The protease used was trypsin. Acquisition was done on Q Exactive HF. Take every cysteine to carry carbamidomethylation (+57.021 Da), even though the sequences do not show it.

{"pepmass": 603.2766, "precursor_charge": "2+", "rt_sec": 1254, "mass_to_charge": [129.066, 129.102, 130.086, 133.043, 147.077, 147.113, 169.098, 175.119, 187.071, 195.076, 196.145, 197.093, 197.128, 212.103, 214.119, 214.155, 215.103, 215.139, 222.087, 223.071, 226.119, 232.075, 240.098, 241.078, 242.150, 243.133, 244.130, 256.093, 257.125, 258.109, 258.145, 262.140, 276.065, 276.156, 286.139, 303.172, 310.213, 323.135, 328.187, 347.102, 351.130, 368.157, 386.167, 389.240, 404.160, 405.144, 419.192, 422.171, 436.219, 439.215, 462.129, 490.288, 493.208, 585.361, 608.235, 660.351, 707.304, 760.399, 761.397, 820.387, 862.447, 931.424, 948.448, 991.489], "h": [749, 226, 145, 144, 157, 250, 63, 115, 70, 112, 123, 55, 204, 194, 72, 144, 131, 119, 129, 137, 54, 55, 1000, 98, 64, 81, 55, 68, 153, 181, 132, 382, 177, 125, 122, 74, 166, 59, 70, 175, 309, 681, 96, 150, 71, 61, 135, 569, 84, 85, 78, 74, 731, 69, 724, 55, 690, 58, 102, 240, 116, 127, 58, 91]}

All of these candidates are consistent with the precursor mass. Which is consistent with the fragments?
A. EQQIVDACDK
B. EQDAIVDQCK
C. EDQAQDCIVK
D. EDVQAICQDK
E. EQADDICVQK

Candidate A. Matching the b and y ions to the spectrum gives 10 for A, 3 for B, 1 for C, 2 for D and 4 for E.

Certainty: 99%
Fragment ions: b2-H2O (240.098); y4 (493.208); y5 (608.235); y6 (707.304); b3-H2O (368.157); y3 (422.171); y2 (262.140); y1 (147.113); y7 (820.387); y1-H2O (129.102); b2 (258.109); internal CD (276.065); internal DAC (347.102); internal QQ (257.125); y1-NH3 (130.086); internal QI-CO (214.155); Imm-C(cam) (133.043); internal VD (215.103); y8-NH3 (931.424); internal VDA (286.139); b3 (386.167); internal DACD (462.129); y3-H2O (404.160); internal IVD (328.187); internal DA (187.071); internal QI (242.150); y3-NH3 (405.144); y8 (948.448); y2-H2O (244.130); internal AC (232.075)